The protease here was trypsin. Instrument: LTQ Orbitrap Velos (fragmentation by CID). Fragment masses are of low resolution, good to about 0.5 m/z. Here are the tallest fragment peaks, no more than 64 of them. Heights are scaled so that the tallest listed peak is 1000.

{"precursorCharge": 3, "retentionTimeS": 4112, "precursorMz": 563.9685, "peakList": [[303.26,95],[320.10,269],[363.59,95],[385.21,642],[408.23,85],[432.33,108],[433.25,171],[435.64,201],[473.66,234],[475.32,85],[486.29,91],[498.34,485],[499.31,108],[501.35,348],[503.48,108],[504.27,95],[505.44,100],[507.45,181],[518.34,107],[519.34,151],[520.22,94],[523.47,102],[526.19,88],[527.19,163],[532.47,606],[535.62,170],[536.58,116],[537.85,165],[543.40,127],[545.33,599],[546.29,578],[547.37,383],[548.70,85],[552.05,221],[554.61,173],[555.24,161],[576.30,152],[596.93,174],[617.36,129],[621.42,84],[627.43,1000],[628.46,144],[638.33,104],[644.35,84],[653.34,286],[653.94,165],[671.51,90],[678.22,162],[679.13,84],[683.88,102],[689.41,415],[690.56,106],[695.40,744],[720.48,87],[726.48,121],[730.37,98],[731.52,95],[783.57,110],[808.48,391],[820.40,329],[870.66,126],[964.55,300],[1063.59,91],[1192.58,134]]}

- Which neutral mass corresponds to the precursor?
  1688.884 Da [(m/z − 1.00728) × 3].

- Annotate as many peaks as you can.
  - y3, 385.21
- y4, 498.34
- y5, 627.43
- y6, 726.48
- y7, 783.57
- y8, 870.66
- y9 2+, 501.35
- b5, 576.30
- b6, 689.41
- b7, 820.40
- b9, 964.55
- b10, 1063.59
- b10 2+, 532.47
- b11, 1192.58
- b11 2+, 596.93
- b12 2+, 653.34
- b10-H2O 2+, 523.47
- b12-H2O 2+, 644.35
- y4 isotope, 499.31
- y5 isotope, 628.46
- b6 isotope, 690.56

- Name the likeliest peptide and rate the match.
  LDSM[+15.9949]ILMSGVELPIR [very high]

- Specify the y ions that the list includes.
  y3, y4, y5, y6, y7, y8 and y9.

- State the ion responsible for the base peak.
  Peak at m/z 627.43, assigned y5: the last 5 residues (ELPIR), charge 1+.